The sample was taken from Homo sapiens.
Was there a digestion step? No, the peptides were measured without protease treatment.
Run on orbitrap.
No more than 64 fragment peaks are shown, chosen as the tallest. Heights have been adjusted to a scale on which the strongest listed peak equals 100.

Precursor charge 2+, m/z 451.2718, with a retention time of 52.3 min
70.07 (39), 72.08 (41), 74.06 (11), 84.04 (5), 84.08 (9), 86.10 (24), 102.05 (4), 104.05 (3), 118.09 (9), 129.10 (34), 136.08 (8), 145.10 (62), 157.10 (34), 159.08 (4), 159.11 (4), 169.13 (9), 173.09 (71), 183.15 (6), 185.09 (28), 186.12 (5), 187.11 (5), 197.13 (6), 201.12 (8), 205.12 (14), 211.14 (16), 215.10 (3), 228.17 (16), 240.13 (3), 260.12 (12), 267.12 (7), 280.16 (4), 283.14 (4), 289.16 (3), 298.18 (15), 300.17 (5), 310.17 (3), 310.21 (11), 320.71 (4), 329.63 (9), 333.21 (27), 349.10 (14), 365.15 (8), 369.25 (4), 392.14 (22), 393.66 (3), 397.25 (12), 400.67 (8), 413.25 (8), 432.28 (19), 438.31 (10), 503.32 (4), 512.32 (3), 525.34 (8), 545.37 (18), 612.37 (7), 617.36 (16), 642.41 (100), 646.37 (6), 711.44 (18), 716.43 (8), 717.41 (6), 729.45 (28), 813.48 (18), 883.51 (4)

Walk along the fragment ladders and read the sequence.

For the precursor at m/z 451.2718 in charge state 2+, the neutral mass is 900.529 Da.

Take water plus a proton (19.018) as the start and read the y series from the C-terminus:
y1 118.09: +99.07 = V
y2 205.12: +87.03 = S
y3 333.21: +128.09 = K
y4 432.28: +99.07 = V
y5 545.37: +113.09 = L/I
y6 642.41: +97.04 = P
y7 729.45: +87.04 = S
End of the y ladder to MH+: 172.09 = maybe A + T; order not shown

b ladder as read from the N-terminus, with a proton (1.007) as the base:
b2 173.09: +172.08 = maybe A + T; order not shown
b3 260.12: +87.03 = S

Result: (172.08 Da)SPLVKSV, incomplete where a mass is shown. Each L may be isoleucine.

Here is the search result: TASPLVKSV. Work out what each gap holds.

Gap 172.08 -> TA (172.085)
Total: 900.528 Da calculated, 900.529 Da from the precursor.

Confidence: confident, 99%
Annotation: y1 +V = 118.09, y2 +S = 205.12, y3 +K = 333.21, y4 +V = 432.28, y5 +L = 545.37, y6 +P = 642.41, y7 +S = 729.45, b2 +TA = 173.09, b3 +S = 260.12, y2-H2O = 187.11, y7-H2O = 711.44, a1 = 74.06, a2 = 145.10, int AS = 159.08, int PL-CO = 183.15, int PL = 211.14, int VK = 228.17, int SPL-H2O = 280.16, int SPL = 298.18, int PLV = 310.21, int SPLV = 397.25, int PLVK = 438.31, int PLVKS = 525.34, immonium P = 70.07, immonium V = 72.08, immonium K-NH3 = 84.08, immonium L/I = 86.10
Probable co-eluting peptide: SPVNGKLSV, charge 2, m/z 450.76; its peaks: b2 = 185.09, y5 = 503.32, y6 = 617.36, y7 = 716.43, y8 = 813.48